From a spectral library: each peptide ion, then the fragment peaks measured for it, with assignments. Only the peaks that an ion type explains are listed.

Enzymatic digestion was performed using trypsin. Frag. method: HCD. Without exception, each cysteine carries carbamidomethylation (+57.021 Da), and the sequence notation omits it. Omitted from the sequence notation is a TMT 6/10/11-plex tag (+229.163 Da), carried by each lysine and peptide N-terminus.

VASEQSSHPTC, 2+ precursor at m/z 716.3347
<peaks>
110.070   100 (imm. H)
171.112   21 (PT-CO internal)
179.047   33 (y1)
199.107   23 (PT internal)
230.169   30 (whole tag)
235.118   14 (HP internal)
262.084   4 (y2-H2O)
280.095   43 (y2)
301.242   9 (a1)
329.237   18 (b1)
359.136   6 (y3-H2O)
377.147   39 (y3)
400.273   16 (b2)
487.305   13 (b3)
496.194   5 (y4-H2O)
519.261   4 (b8-H2O^2)
528.266   4 (b8^2)
588.351   7 (a4)
616.346   34 (b4)
744.403   34 (b5)
803.440   9 (a6)
813.425   12 (b6-H2O)
831.435   41 (b6)
890.471   24 (a7)
900.456   40 (b7-H2O)
918.466   54 (b7)
1027.529   20 (a8)
1037.515   5 (b8-H2O)
1055.524   8 (b8)
</peaks>
Posterior probability: 0.99

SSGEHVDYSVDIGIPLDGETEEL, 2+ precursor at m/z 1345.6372
<peaks>
183.148   41 (IP-CO internal)
211.143   19 (IP internal)
230.169   20 (whole tag)
231.096   24 (ET internal)
243.133   15 (y2-H2O)
326.169   59 (PLD internal)
360.138   12 (ETE internal)
383.190   20 (PLDG internal)
512.232   46 (PLDGE internal)
562.299   15 (a4)
590.294   58 (b4)
613.278   16 (PLDGET internal)
699.357   30 (a5)
703.320   92 (b11^2)
727.352   95 (b5)
788.372   25 (b13^2)
798.425   15 (a6)
826.419   50 (b6)
941.445   100 (b7)
1002.456   24 (y9)
1076.513   14 (a8)
1104.507   29 (b8)
1173.528   22 (b9-H2O)
1191.539   21 (b9)
1290.610   13 (b10)
1405.633   74 (b11)
1518.715   14 (b12)
1575.737   42 (b13)
</peaks>
Posterior probability: 0.99